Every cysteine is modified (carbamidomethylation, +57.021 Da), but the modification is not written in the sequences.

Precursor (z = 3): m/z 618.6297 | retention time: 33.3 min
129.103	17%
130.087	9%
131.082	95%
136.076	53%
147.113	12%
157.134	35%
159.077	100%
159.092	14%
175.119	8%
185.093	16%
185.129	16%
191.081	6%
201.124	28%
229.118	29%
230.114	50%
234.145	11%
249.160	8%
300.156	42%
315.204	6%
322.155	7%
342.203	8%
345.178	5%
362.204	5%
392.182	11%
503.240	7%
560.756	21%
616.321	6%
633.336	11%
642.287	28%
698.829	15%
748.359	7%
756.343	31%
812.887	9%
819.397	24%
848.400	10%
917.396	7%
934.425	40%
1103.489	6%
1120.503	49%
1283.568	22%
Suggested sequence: SAAIDLYWDADRDQSK
Match confidence: 99%
Chemical formula: C80H120N22O29; Mass error: +4.4 ppm; Intensity explained: 92%; Bond coverage: 13 of 15; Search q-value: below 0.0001; Source protein: Apolipophorins (Q9U943); Residues: 1489-1504
Peak annotations:
159.08  b2+
131.08  a2+
136.08  Imm-Y
230.11  b3+
1120.50  y9+
300.16  internal-AID
934.43  y8+
157.13  internal-AI-CO
756.34  y12++
229.12  internal-ID
642.29  y10++
201.12  internal-ID-CO
819.40  y7+
1283.57  y10+
560.76  y9++
129.10  y1-H2O+
185.13  internal-AI
698.83  y11++
159.09  Imm-W
147.11  y1+
234.15  y2+
392.18  internal-DLY
633.34  y5+
848.40  y14++
812.89  y13++
130.09  y1-NH3+
342.20  internal-IDL
917.40  y8-NH3+
748.36  y6+
345.18  y3-NH3+
362.20  y3+

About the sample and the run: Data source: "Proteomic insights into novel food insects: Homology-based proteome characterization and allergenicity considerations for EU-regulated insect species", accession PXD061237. Recorded for this sample: material: dried whole insect powder. The digest was prepared with trypsin. Source instrument: Q Exactive HF.